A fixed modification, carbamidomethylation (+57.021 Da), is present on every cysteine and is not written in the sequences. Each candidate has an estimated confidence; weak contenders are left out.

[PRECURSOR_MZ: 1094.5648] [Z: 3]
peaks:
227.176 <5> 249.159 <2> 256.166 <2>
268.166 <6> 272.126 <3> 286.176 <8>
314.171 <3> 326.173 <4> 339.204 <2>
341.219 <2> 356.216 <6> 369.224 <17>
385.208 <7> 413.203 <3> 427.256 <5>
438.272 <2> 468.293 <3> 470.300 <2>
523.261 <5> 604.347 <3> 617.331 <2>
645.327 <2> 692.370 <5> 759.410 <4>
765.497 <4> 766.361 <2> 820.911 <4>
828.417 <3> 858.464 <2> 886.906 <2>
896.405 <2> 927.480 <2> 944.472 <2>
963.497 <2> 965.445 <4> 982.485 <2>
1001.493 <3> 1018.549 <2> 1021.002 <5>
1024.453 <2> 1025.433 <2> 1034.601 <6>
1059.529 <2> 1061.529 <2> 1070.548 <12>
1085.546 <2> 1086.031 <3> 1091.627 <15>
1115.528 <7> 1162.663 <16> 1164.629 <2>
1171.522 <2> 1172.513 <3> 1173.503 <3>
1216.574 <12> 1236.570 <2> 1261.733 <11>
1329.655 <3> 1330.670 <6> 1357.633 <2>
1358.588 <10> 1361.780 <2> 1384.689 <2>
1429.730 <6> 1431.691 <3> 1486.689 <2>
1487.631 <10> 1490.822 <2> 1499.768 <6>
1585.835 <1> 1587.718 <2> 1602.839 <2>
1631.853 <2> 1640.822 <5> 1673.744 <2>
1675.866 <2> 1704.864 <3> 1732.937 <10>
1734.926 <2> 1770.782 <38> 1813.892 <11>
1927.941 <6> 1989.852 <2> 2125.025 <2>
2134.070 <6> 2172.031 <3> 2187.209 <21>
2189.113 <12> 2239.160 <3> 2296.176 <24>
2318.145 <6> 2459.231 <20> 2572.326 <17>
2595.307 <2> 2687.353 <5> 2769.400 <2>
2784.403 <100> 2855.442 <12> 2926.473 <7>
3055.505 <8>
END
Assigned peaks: 692.370: y(6), 963.497: y(8) +RD, 1813.892: y(18), 1927.941: y(19) +N, 1021.002: y(20)^2+ +L, 1070.548: y(21)^2+ +V, 2239.160: y(22) +V, 2296.176: y(23) +G, 2459.231: y(24) +Y, 2572.326: y(25) +L, 2687.353: y(26) +D, 2784.403: y(27) +P, 2855.442: y(28) +A, 2926.473: y(29) +A, 3055.505: y(30) +E, 227.176: b(2) +LI, 356.216: b(3) +E, 427.256: b(4) +A, 1329.655: y(12)-H2O, 1061.529: y(21)-H2O^2+, 256.166: int. GVV, 272.126: int. EAA, 314.171: int. IEA, 326.173: int. PDL, 385.208: int. IEAA, 645.327: int. PDLYGV
Candidate: LIEAAPDLYGVVLNPASGPGTAPDRDFAEVAR (0.90)
Mods: none; Theoretical neutral mass: 3280.6728 Da; Precursor error: -0.1 ppm; Explained intensity: 44%; Backbone bonds with an ion: 15 of 31; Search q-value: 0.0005; Taxon: Streptomyces rimosus; Neutral mass: 3280.673 Da; Order not fixed by the main ion series: P15-D24, R25-D26, F27-R32

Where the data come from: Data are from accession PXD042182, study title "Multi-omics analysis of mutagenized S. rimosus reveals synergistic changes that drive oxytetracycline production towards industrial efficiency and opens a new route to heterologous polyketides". The sample was taken from Streptomyces rimosus subsp. rimosus. Conditions of this sample: material: cells. Proteins were subjected to digestion with trypsin. What were the spectra measured on? Q Exactive HF. Where isotope peaks gave a fragment's charge, it was converted to its singly charged m/z.